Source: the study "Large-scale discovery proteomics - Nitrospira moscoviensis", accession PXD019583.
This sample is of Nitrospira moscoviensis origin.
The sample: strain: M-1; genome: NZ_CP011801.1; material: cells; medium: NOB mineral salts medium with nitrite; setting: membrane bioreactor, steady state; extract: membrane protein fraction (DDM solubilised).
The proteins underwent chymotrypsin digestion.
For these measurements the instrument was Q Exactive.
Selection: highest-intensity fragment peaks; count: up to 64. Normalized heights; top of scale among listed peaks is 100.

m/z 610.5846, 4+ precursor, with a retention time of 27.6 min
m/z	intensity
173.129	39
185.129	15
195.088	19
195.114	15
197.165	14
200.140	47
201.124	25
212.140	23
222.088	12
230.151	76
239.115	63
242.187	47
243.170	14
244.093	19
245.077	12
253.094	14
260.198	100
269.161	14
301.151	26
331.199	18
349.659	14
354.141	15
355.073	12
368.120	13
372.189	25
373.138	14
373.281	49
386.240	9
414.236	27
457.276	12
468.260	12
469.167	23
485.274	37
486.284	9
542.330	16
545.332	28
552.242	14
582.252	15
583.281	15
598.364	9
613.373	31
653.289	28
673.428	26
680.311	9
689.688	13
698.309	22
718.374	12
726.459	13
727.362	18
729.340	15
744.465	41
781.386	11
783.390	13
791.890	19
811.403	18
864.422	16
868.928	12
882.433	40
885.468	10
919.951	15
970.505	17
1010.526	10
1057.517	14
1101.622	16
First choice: TKTHDDLAKSLQDEIAKGDIKL (confidence 99%)
Modified residues: none
Molecular formula: C105H179N29O37
Precursor error: +3.1 ppm
Backbone bonds with an ion: 16 of 21
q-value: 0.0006
From protein: OmpA-like domain-containing protein (NITMOv2_2507, A0A0K2GD97)
Organism: Nitrospira moscoviensis
Peak labels: [(260.198, "y2"), (373.281, "y3"), (545.332, "y5"), (673.428, "y6"), (744.465, "y7"), (1101.622, "y10"), (230.151, "b2"), (331.199, "b3"), (468.260, "b4"), (583.281, "b5"), (698.309, "b6"), (349.659, "b6 2+"), (811.403, "b7"), (882.433, "b8"), (1010.526, "b9"), (727.362, "b13 2+"), (791.890, "b14 2+"), (689.688, "b19 3+"), (242.187, "y2-H2O"), (243.170, "y2-NH3"), (726.459, "y7-H2O"), (212.140, "b2-H2O"), (680.311, "b6-H2O"), (864.422, "b8-H2O"), (718.374, "b13-H2O 2+"), (173.129, "int. SL-CO"), (185.129, "int. LA"), (200.140, "int. AK"), (201.124, "int. SL"), (239.115, "int. TH"), (244.093, "int. QD"), (245.077, "int. DE"), (253.094, "int. HD"), (301.151, "int. KGD"), (354.141, "int. THD"), (368.120, "int. HDD"), (372.189, "int. AKGD"), (373.138, "int. QDE"), (414.236, "int. KGDI"), (457.276, "int. KSLQ"), (469.167, "int. THDD")]